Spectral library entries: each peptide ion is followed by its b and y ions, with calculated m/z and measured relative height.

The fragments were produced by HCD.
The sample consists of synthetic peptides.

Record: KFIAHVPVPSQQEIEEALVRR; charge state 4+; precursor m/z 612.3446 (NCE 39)
175.119 : 38 y1
276.171 : 2 b2
299.179 : 16 b5++
307.708 : 2 y5++
348.713 : 3 b6++
372.230 : 4 y6++
389.255 : 2 b3
397.240 : 4 b7++
436.751 : 3 y7++
460.292 : 10 b4
493.293 : 5 y8++
518.946 : 5 y13+++
557.814 : 7 y9++
597.351 : 33 b5
614.410 : 3 y5
621.844 : 10 y10++
685.873 : 9 y11++
696.419 : 19 b6
724.403 : 5 y19+++
729.389 : 33 y12++
743.452 : 5 y6
777.915 : 100 y13++
827.450 : 5 y14++
872.495 : 3 y7
875.976 : 27 y15++
925.510 : 2 y16++
985.579 : 2 y8

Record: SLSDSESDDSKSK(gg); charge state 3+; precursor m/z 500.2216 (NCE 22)
201.123 : 29 b2
261.156 : 2 y1
288.155 : 3 b3
348.188 : 3 y2
397.188 : 1 y6++
403.182 : 2 b4
440.704 : 3 y7++
476.283 : 2 y3
490.214 : 2 b5
505.225 : 2 y8++
548.741 : 12 y9++
563.315 : 5 y4
606.255 : 7 y10++
619.257 : 2 b6
649.771 : 100 y11++
678.342 : 6 y5
706.313 : 3 y12++
793.369 : 7 y6
880.401 : 13 y7
1009.443 : 2 y8
1096.475 : 2 y9

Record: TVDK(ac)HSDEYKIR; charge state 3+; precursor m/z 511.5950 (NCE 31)
175.119 : 5 y1
201.123 : 10 b2
288.203 : 5 y2
290.184 : 5 y4++
316.150 : 1 b3
354.706 : 1 y5++
416.298 : 6 y3
455.735 : 4 y7++
524.265 : 30 y8++
579.361 : 7 y4
609.317 : 23 y9++
666.831 : 100 y10++
708.404 : 6 y5
716.365 : 17 y11++
823.431 : 6 y6
825.374 : 2 b7
910.463 : 20 y7
954.416 : 2 b8
1047.522 : 9 y8

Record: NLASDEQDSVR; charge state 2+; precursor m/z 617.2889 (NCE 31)
175.119 : 10 y1
228.134 : 51 b2
274.187 : 2 y2
299.171 : 20 b3
361.219 : 10 y3
386.203 : 3 b4
476.246 : 6 y4
604.305 : 10 y5
733.348 : 16 y6
848.374 : 19 y7
935.406 : 74 y8
1006.444 : 100 y9

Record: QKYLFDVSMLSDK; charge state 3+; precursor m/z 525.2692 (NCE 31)
147.113 : 7 y1
257.161 : 2 b2
262.140 : 10 y2
297.152 : 2 y5++
340.668 : 3 y6++
349.172 : 31 y3
390.202 : 3 y7++
398.205 : 6 b6++
420.224 : 4 b3
462.256 : 41 y4
533.308 : 4 b4
593.296 : 31 y5
680.328 : 100 y6
723.371 : 1 y12++
779.397 : 25 y7
795.404 : 17 b6
894.424 : 18 y8
981.504 : 1 b8
1041.492 : 4 y9

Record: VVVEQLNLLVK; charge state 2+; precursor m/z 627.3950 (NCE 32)
147.113 : 15 y1
199.144 : 100 b2
246.181 : 12 y2
298.213 : 13 b3
359.265 : 10 y3
414.271 : 2 y7++
427.255 : 4 b4
472.349 : 9 y4
478.792 : 2 y8++
528.327 : 4 y9++
555.314 : 2 b5
586.392 : 18 y5
668.398 : 2 b6
699.476 : 24 y6
827.535 : 37 y7
895.525 : 2 b8
956.578 : 51 y8
1055.646 : 72 y9
1154.714 : 5 y10

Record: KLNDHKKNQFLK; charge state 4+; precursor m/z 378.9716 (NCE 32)
147.113 : 100 y1
204.136 : 3 y3++
242.186 : 13 b2
246.142 : 5 b6+++
260.197 : 53 y2
326.854 : 8 b8+++
348.210 : 30 y8+++
368.709 : 7 b6++
407.265 : 23 y3
424.567 : 5 y10+++
462.261 : 7 y11+++
471.256 : 22 b4
521.811 : 23 y8++
535.324 : 7 y4
579.325 : 13 y9++
608.315 : 15 b5
627.341 : 13 b10++
636.346 : 42 y10++
649.367 : 20 y5
736.410 : 8 b6
777.462 : 25 y6
905.557 : 12 y7

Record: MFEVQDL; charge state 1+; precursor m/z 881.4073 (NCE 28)
132.102 : 8 y1
247.129 : 2 y2
279.116 : 42 b2
375.187 : 24 y3
408.159 : 100 b3
474.256 : 8 y4
507.227 : 27 b4
603.298 : 2 y5
635.286 : 8 b5
750.313 : 9 b6

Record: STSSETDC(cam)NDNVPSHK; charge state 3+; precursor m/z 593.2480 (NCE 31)
147.113 : 5 y1
189.087 : 33 b2
234.632 : 3 y4++
284.172 : 9 y2
371.204 : 9 y3
468.257 : 100 y4
535.738 : 5 y9++
567.325 : 9 y5
643.775 : 8 y11++
681.368 : 9 y6
708.296 : 4 y12++
751.812 : 5 y13++
795.328 : 9 y14++
796.395 : 8 y7
910.438 : 9 y8
1070.468 : 8 y9
1185.495 : 6 y10
1286.543 : 4 y11

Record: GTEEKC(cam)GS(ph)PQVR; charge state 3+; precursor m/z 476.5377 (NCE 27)
159.076 : 80 b2
175.119 : 39 y1
250.153 : 41 y4++
274.187 : 19 y2
402.246 : 14 y3
417.162 : 7 b4
499.299 : 100 y4
506.226 : 47 y8++
570.747 : 51 y9++
627.247 : 26 b11++
635.268 : 86 y10++
723.319 : 13 y6
883.349 : 18 y7